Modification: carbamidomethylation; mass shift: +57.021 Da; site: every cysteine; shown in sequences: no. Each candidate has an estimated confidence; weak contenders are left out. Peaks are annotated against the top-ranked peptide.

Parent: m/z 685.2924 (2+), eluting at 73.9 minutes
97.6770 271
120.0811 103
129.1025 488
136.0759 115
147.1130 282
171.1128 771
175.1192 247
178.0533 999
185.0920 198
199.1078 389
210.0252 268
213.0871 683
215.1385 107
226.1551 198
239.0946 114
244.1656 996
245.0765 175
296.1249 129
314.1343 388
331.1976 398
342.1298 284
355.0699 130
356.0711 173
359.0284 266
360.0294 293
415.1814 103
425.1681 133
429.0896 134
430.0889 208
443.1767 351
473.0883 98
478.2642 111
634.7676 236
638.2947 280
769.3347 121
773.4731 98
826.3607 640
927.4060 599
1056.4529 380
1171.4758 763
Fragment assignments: 147.1130 [y1 +K], 244.1656 [y2 +P], 331.1976 [y3 +S], 478.2642 [y4 +F], 638.2947 [y5 +C], 769.3347 [y6 +M], 826.3607 [y7 +G], 927.4060 [y8 +T], 1056.4529 [y9 +E], 1171.4758 [y10 +D], 634.7676 [y11 2+ +P], 199.1078 [b2 +TP], 314.1343 [b3 +D], 443.1767 [b4 +E], 129.1025 [y1-H2O], 226.1551 [y2-H2O], 296.1249 [b3-H2O], 425.1681 [b4-H2O], 171.1128 [a2], 415.1814 [a4], 185.0920 [internal SP], 213.0871 [internal PD], 245.0765 [internal DE], 342.1298 [internal PDE], 120.0811 [immonium F]
Proposed peptides: {"TPDETGMCFSPK": "99%"}
PTMs: only the fixed ones; Theoretical neutral mass: 1368.5690 Da; Precursor error: +0.9 ppm; Bonds covered: 11 of 11; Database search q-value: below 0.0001; Protein: Enoyl reductase (ER) domain-containing protein (LtaPh_2912000, A0A640KKY4); Residues: 195-206; Order not fixed by the main ion series: none

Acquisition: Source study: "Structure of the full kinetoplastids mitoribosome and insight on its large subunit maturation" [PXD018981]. Species listed for the study: Leishmania tarentolae and Trypanosoma cruzi cruzi. Digest: trypsin. Instrument: Q Exactive (fragmentation by HCD).